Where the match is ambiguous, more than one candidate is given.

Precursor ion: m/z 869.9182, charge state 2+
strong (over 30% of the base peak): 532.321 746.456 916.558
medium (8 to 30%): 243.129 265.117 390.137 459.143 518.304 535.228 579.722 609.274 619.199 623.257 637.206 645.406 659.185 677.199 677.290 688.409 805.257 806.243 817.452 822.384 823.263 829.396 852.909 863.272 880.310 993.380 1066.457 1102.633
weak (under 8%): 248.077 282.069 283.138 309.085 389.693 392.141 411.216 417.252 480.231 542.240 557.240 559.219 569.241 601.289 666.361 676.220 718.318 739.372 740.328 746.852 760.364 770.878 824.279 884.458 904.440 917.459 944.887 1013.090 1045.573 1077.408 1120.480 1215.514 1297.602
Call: EYDDNGEGITIFRPL (confidence 0.99)
Chemical formula: C77H115N19O27; Calculated monoisotopic mass: 1737.8210 Da; Precursor mass error: +0.5 ppm; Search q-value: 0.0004; Protein match: Protein disulfide-isomerase A3 (Pdia3, P27773); Residues: 195-209; Neutral mass: 1737.822 Da; Termini: one end was not made by the enzyme; Stretches of unproven order: E1-D3, D4-N5, G6-E7, F12-L15
What each peak is:
265.117,a2
390.137,b3-H2O
518.304,internal-TIFR
532.321,y4
619.199,b5-H2O
637.206,b5
645.406,y5
666.361,y12²⁺
676.220,b6-H2O
677.199,b6-NH3
746.456,y6
746.852,b13-H2O²⁺
805.257,b7-H2O
806.243,b7-NH3
823.263,b7
863.272,b8-NH3
880.310,b8
916.558,y8
993.380,b9
1077.408,b10-NH3
1102.633,y10

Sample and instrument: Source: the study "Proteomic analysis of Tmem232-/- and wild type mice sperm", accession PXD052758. Species sampled: Mus musculus. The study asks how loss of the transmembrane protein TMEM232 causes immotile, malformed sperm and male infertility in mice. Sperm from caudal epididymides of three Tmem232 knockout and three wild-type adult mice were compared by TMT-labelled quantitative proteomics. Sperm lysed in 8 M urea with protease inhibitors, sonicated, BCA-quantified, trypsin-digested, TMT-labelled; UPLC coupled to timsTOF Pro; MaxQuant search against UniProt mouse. The sample: material: sperm from caudal epididymis; time: 8 weeks old; multiplexed genotypes: Tmem232 knockout and wild type. Proteins were proteolysed with trypsin. Instrument: timsTOF Pro. Peaks come from MaxQuant's processed lists, in which most multiply charged fragments are given as 1+.